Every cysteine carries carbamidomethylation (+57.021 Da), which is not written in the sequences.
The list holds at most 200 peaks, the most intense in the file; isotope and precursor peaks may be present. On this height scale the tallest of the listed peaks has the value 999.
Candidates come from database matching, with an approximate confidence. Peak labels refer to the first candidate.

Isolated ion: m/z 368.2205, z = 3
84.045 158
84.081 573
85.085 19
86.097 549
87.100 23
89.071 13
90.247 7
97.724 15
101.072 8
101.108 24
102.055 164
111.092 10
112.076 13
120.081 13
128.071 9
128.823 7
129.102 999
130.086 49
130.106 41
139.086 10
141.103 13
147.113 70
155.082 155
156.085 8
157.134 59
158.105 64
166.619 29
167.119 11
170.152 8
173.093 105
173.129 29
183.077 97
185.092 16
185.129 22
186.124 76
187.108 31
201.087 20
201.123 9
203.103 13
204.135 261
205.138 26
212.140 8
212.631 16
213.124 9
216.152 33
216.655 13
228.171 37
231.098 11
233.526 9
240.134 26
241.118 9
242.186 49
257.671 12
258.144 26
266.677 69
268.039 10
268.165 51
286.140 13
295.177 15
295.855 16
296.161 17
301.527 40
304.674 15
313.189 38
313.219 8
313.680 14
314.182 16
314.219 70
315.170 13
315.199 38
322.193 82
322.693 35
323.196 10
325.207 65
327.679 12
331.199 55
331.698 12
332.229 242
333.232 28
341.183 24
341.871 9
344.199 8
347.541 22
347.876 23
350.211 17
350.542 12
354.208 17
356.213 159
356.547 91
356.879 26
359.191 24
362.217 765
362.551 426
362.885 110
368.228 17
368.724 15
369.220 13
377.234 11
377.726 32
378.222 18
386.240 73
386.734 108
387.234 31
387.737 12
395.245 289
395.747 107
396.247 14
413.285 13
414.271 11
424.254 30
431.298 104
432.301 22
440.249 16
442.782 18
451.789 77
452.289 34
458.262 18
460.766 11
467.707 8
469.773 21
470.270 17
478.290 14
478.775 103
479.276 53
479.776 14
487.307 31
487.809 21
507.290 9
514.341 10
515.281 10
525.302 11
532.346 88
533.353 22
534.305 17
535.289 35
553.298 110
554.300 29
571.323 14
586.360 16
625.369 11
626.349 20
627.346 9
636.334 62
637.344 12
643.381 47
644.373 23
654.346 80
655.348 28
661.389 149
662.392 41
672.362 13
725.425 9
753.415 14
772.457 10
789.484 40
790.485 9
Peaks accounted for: 147.113 [y1] | 204.135 [y2] | 332.229 [y3] | 166.619 [y3^2] | 431.298 [y4] | 216.152 [y4^2] | 532.346 [y5] | 266.677 [y5^2] | 661.389 [y6] | 331.199 [y6^2] | 789.484 [y7] | 395.245 [y7^2] | 451.789 [y8^2] | 301.527 [y8^3] | 487.307 [y9^2] | 325.207 [y9^3] | 201.087 [b2] | 672.362 [b6] | 478.775 [b9^2] | 129.102 [y1-18] | 130.086 [y1-17] | 186.124 [y2-18] | 187.108 [y2-17] | 314.219 [y3-18] | 158.105 [y3-17^2] | 413.285 [y4-18] | 414.271 [y4-17] | 514.341 [y5-18] | 257.671 [y5-18^2] | 643.381 [y6-18] | 322.193 [y6-18^2] | 772.457 [y7-17] | 386.240 [y7-18^2] | 386.734 [y7-17^2] | 442.782 [y8-18^2] | 183.077 [b2-18] | 296.161 [b3-18] | 424.254 [b4-18] | 212.631 [b4-18^2] | 213.124 [b4-17^2] | 553.298 [b5-18] | 654.346 [b6-18] | 327.679 [b6-18^2] | 753.415 [b7-18] | 469.773 [b9-18^2] | 102.055 [a1] | 173.093 [a2] | 362.217 [precursor-18^3] | 157.134 [internal AI-28] | 173.129 [internal TV-28] | 185.129 [internal AI] | 201.123 [internal TV] | 203.103 [internal ET-28] | 228.171 [internal VK] | 231.098 [internal ET] | 240.134 [internal KE-18] | 242.186 [internal IK] | 258.144 [internal KE] | 341.183 [internal KET-18] | 359.191 [internal KET] | 458.262 [internal KETV] | 84.045 [immonium E-18] | 84.081 [immonium K-17] | 86.097 [immonium L/I] | 101.108 [immonium K] | 85.085 [immonium K-17 isotope] | 87.100 [immonium L/I isotope] | 130.106 [y1-18 isotope] | 167.119 [y3^2 isotope] | 205.138 [y2 isotope] | 216.655 [y4^2 isotope] | 322.693 [y6-18^2 isotope] | 323.196 [y6-18^2 2nd isotope] | 331.698 [y6^2 isotope] | 333.232 [y3 isotope] | 362.551 [precursor-18^3 isotope] | 362.885 [precursor-18^3 2nd isotope] | 387.234 [y7-17^2 isotope] | 387.737 [y7-17^2 2nd isotope] | 395.747 [y7^2 isotope] | 396.247 [y7^2 2nd isotope] | 432.301 [y4 isotope] | 452.289 [y8^2 isotope] | 479.276 [b9^2 isotope] | 479.776 [b9^2 2nd isotope] | 487.809 [y9^2 isotope] | 533.353 [y5 isotope] | 554.300 [b5-18 isotope] | 655.348 [b6-18 isotope] | 662.392 [y6 isotope] | 790.485 [y7 isotope]
Candidate peptides:
  EAIKETVKGK	0.99
Modified residues: none; Precursor error: +0.3 ppm; Intensity explained: 85%; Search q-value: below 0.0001; From protein: Fructose-bisphosphate aldolase (fba, P67477); Residues: 266-275; Species: Staphylococcus aureus

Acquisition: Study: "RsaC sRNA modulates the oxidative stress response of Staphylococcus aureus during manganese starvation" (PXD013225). Sample source (organism): Staphylococcus aureus. The study examines how the atypical small RNA RsaC of Staphylococcus aureus controls the oxidative stress response, manganese import and nutritional immunity. Label-free proteomics compared cytoplasmic proteins of tested strains grown for 6 h in BHI or in manganese-depleted (chelex-treated) BHI with or without added MnCl2. Recorded for this sample: material: cytoplasmic proteins; method: label-free nanoLC-MS/MS. The sample was digested using trypsin.